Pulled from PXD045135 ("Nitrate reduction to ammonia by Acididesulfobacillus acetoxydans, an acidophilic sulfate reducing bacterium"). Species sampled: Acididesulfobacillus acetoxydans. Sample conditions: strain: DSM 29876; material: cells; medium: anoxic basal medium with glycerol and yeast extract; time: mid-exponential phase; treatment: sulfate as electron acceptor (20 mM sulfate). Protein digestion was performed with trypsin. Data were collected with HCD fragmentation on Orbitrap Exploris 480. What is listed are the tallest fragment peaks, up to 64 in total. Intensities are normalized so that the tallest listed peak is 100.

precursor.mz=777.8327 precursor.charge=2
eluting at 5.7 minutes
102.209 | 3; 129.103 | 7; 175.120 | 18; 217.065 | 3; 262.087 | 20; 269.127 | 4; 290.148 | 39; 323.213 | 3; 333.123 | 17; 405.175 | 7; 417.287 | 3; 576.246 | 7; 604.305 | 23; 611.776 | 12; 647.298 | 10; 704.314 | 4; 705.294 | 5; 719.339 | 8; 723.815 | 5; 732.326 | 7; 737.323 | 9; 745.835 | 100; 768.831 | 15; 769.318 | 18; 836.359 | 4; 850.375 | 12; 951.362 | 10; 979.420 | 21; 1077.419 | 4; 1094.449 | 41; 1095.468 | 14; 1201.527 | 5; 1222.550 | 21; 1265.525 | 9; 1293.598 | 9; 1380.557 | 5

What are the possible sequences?
M[Oxidation]NAKDEMDAKDDR
Confidence in the match: almost certain

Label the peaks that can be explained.
| m/z | ion |
|---|---|
| 175.120 | y1 +R |
| 290.148 | y2 +D |
| 405.175 | y3 +D |
| 604.305 | y5 +AK |
| 719.339 | y6 +D |
| 850.375 | y7 +M |
| 979.420 | y8 +E |
| 1094.449 | y9 +D |
| 1222.550 | y10 +K |
| 611.776 | y10(2+) |
| 1293.598 | y11 +A |
| 647.298 | y11(2+) |
| 704.314 | y12(2+) +N |
| 262.087 | b2 +M[Oxidation]N |
| 333.123 | b3 +A |
| 576.246 | b5 +KD |
| 705.294 | b6 +E |
| 951.362 | b8 +MD |
| 1265.525 | b11 +AKD |
| 1380.557 | b12 +D |
| 1077.419 | y9-17 |
| 269.127 | b3-64 |
| 1201.527 | b11-64 |
| 745.835 | p-64(2+) |
| 768.831 | p-18(2+) |
| 769.318 | p-17(2+) |

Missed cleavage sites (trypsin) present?
Cleavage was missed after K4 and K10, for a total of 2.

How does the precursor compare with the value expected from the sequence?
That is an error of +3.8 ppm, since the calculated m/z is 777.8298.